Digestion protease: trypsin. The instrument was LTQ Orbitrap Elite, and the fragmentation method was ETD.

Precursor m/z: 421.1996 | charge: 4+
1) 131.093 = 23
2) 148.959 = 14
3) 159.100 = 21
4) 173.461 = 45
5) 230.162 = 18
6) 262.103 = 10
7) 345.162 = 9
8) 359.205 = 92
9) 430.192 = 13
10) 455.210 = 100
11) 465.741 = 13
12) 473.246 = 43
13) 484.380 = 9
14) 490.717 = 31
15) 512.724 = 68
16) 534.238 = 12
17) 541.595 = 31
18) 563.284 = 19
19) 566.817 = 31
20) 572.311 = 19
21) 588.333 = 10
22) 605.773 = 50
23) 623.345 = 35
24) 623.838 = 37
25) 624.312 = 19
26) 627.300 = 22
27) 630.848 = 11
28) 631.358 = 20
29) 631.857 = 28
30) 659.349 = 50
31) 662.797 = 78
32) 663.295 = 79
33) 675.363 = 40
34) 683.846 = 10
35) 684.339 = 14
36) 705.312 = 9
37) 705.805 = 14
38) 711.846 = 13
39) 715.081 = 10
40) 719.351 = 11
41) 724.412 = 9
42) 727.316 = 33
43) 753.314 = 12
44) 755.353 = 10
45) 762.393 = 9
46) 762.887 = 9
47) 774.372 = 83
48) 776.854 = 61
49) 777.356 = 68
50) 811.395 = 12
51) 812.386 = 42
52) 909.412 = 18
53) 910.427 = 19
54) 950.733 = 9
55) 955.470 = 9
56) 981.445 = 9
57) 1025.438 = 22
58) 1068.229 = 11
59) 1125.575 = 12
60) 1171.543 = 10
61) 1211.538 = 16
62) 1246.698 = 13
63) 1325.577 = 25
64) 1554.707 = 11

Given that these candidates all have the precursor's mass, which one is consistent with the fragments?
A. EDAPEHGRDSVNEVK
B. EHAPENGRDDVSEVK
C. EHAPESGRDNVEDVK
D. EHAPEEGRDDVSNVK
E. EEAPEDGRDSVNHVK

A, EDAPEHGRDSVNEVK. Matched c and z ions by option: 19 for A, 6 for B, 4 for C, 4 for D and 4 for E.

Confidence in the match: 0.99
Assigned peaks: y5 588.333 | y6 +S 675.363 | z1 +K 131.093 | z2 +V 230.162 | z3 +E 359.205 | z4 +N 473.246 | z5 +V 572.311 | z6 +S 659.349 | z7 +D 774.372 | z8++ +R 465.741 | z11++ +EHG 627.300 | c2 +ED 262.103 | c4 +AP 430.192 | c7 +EHG 753.314 | c8 +R 909.412 | c8++ 455.210 | c9++ +D 512.724 | c11++ +SV 605.773 | c12++ +N 662.797 | c13++ +E 727.316 | c14++ +V 776.854 | c12++ 13C 663.295 | c14++ 13C 777.356